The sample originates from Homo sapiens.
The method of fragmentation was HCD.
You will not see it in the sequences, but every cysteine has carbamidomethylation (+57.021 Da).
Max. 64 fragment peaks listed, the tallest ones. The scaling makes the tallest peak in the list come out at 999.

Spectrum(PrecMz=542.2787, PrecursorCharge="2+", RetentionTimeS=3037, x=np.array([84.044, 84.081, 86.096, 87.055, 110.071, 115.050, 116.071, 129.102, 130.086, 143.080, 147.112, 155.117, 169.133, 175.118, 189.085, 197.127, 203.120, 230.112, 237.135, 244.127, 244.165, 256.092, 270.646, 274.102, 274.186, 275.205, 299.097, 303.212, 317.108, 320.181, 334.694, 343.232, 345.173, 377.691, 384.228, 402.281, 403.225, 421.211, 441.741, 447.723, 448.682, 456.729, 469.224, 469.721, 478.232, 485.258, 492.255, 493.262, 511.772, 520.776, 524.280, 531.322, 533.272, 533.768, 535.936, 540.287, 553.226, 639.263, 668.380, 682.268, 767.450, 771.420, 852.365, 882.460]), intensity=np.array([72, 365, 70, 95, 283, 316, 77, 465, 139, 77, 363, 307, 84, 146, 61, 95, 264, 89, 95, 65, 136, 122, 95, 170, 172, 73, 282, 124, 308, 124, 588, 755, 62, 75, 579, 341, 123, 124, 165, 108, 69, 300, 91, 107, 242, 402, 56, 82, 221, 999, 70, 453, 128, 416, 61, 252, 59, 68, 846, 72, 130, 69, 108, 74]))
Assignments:
ion	m/z
y1 +K	147.112
y2 +R	303.212
y3 +V	402.281
y4 +E	531.322
y5 +H	668.380
y5(2+)	334.694
y6 +V	767.450
y6(2+)	384.228
y7(2+) +D	441.741
y8(2+) +S	485.258
b1 +[+43.0058]-A	115.050
b3 +SD	317.108
b8(2+)	469.224
y1-H2O	129.102
y1-NH3	130.086
b3-H2O	299.097
a1	87.055
p-H2O(2+)	533.272
p-NH3(2+)	533.768
VH internal	237.135
imm(E-H2O)	84.044
imm(K-NH3)	84.081
imm(H)	110.071
ID: [+43.0058]-ASDVHEVRK - firm
Modifications: carbamylation on the N-terminus
Molecular formula: C44H74N16O16
Species: Homo sapiens
Order not shown by the fragments: none